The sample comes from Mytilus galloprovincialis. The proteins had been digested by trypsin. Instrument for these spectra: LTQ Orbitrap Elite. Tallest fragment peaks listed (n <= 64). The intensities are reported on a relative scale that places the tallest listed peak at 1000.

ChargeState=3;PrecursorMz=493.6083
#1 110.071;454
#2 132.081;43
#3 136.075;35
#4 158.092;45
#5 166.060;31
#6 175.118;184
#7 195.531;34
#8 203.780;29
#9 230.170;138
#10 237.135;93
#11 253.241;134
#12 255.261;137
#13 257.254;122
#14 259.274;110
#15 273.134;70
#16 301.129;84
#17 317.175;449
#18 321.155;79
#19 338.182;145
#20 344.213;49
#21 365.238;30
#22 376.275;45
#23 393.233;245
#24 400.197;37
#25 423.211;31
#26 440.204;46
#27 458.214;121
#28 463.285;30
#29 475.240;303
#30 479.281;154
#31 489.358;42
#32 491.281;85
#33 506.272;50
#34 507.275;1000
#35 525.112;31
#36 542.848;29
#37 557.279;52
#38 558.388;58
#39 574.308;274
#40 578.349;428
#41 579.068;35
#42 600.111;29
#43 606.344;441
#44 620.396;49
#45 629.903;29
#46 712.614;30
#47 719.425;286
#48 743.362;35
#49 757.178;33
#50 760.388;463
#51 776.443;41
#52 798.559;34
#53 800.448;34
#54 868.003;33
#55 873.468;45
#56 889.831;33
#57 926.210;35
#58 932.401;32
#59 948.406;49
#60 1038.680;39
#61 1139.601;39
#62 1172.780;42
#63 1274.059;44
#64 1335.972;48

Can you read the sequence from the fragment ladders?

The precursor ion (m/z 493.6083, charge 3+) has a neutral mass of 1477.803 Da.

Series: y; read from: C-terminus; start: water plus a proton (19.018):
y1 175.118: +156.100 = R
y2 338.182: +163.064 = Y
y3 475.240: +137.058 = H
y4 574.308: +99.068 = V
y5 760.388: +186.080 = W
y6 873.468: +113.080 = L/I
Last y ion to whole peptide (MH+): 605.34 = residues not identified by this step

b series, read from the N-terminus, starting from a proton (1.007):
b1 393.233: +392.226 = Y with the terminal +229.16
b2 507.275: +114.042 = N
b3 606.344: +99.069 = V
b4 719.425: +113.081 = L/I

The matching sequence is [TMT6plex]-YNVLWVHYR, which has a calculated mass of 1477.803 Da. Note that the steps do not separate L from I.

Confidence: 99%
Peak labels:
y1	175.12
y2	338.18
y3	475.24
y4	574.31
y5	760.39
y6	873.47
b1	393.23
b2	507.28
b3	606.34
b4	719.43
y1-NH3	158.09
y2-NH3	321.16
y3-NH3	458.21
y4-NH3	557.28
y5-NH3	743.36
a1	365.24
a2	479.28
a3	578.35
internal VH	237.14
internal HY-CO	273.13
internal HY	301.13
internal VHY	400.20
internal WVH	423.21
H immonium	110.07
Y immonium	136.08
cleaved tag	230.17